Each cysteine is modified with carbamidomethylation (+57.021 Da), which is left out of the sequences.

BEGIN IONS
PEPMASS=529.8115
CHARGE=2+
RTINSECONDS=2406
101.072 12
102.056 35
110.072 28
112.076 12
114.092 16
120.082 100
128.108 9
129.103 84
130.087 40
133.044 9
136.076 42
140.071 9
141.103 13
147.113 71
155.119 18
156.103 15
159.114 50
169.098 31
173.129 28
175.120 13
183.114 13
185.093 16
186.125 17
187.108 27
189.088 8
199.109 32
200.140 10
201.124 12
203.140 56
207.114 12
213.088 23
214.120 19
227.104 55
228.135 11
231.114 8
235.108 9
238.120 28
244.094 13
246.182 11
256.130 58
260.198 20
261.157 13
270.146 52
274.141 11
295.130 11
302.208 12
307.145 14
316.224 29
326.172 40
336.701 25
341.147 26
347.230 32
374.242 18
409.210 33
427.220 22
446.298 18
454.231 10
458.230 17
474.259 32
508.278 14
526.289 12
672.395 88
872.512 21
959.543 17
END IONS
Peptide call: VSSLPEVTVK (prob. 0.99)
Modified residues: none
Elemental formula: C47H83N11O16
Calculated mass: 1057.6019 Da
Share of listed intensity explained: 42%
Taxon: Equus caballus
Stretches of unproven order: P5-E6
Fragment annotation:
imm(E)	102.056
y1-H2O	129.103
y1-NH3	130.087
y1	147.113
a2	159.114
b2-H2O	169.098
b2	187.108
y2	246.182
b3-H2O	256.130
b3	274.141
internal-PEV	326.172
y6++	336.701
y3	347.230
internal-SLPE	427.220
y4	446.298
internal-PEVTV	526.289
y6	672.395
y8	872.512
y9	959.543

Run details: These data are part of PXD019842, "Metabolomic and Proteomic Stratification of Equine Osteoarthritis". Organism: Equus caballus. The sample: material: synovial fluid; extract: ProteoMiner depleted. Digestion was done with trypsin. These spectra were measured on Q Exactive.